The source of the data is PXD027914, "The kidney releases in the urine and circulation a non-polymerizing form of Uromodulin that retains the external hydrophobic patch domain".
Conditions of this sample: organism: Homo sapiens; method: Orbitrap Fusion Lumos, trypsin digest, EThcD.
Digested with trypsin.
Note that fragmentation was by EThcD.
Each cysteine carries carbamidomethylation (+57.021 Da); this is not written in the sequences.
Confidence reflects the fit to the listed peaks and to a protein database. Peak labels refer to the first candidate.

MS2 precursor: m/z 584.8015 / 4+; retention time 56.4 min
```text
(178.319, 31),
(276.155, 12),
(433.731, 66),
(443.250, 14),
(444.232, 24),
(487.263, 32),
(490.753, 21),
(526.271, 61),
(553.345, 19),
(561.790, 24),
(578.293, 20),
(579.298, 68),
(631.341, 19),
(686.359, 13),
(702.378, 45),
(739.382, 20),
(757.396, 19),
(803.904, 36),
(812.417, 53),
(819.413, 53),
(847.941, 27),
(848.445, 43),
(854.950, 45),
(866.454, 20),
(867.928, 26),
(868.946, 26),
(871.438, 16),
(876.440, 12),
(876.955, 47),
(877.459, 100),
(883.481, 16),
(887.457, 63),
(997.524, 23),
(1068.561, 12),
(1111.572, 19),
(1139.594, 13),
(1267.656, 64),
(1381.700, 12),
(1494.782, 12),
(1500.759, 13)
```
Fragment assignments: 757.396 is z14++
Putative IDs:
1. RVDGELHPSEAVEDKIALSDR | 60%
2. another sequence or form | 40%
Observed mass: 2335.177 Da